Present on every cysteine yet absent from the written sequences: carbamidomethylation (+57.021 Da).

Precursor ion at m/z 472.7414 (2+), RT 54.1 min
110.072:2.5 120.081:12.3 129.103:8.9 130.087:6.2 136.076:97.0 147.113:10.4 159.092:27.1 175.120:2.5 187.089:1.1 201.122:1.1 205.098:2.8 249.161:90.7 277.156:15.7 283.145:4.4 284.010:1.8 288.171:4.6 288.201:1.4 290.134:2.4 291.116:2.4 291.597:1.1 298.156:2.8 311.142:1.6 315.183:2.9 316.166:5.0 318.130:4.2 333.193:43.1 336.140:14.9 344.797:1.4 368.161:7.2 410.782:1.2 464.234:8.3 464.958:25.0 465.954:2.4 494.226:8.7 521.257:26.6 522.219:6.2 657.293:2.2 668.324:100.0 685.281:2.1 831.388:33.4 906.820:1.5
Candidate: LYFGMWK
Assignment confidence: 99%
Mods: none | Elemental formula: C48H65N9O9S | Calculated monoisotopic mass: 943.4626 Da | Error: +6.0 ppm | Intensity explained: 89% | Bond coverage: 6 of 6 | Precursor neutral mass: 943.468 Da | Stretches of unproven order: none
Ion assignments: 120.081 [F immonium], 129.103 [y1-18], 130.087 [y1-17], 136.076 [Y immonium], 147.113 [y1], 159.092 [W immonium], 205.098 [FG internal], 249.161 [a2], 277.156 [b2], 283.145 [YF-28 internal], 290.134 [MW-28 internal], 311.142 [YF internal], 315.183 [y2-18], 316.166 [y2-17], 318.130 [MW internal], 333.193 [y2], 336.140 [FGM internal], 368.161 [YFG internal], 464.234 [y3], 521.257 [y4], 522.219 [FGMW internal], 668.324 [y5], 831.388 [y6]

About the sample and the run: Species: Homo sapiens. Fragmentation was carried out by HCD.